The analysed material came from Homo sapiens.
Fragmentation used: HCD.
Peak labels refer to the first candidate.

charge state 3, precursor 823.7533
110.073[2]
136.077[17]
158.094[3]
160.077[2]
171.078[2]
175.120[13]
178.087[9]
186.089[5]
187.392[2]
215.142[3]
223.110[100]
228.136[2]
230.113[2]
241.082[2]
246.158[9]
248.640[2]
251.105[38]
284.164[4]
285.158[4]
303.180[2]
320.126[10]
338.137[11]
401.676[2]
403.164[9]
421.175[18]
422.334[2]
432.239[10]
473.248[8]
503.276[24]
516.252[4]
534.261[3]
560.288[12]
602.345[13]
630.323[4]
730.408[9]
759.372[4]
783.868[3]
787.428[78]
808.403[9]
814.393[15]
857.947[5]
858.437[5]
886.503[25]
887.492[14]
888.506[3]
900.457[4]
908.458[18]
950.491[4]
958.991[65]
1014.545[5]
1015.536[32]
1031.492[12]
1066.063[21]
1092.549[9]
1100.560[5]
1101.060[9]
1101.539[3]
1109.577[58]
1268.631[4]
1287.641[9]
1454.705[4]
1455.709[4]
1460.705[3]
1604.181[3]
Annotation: 223.11 is a2, 251.11 is b2, 421.18 is b4-H2O, 136.08 is imm(Y), 338.14 is b3, 320.13 is b3-H2O, 1101.06 is y21-H2O 2+, 858.44 is y16 2+, 900.46 is y17-NH3 2+, 950.49 is y18-H2O 2+, 534.26 is b5-H2O, 1101.54 is y21-NH3 2+, 1460.71 is y14
Plausible peptides:
#1 SYSTLTTVREIETQTELLSPGSG (confidence 0.60)
Measured neutral mass: 2468.238 Da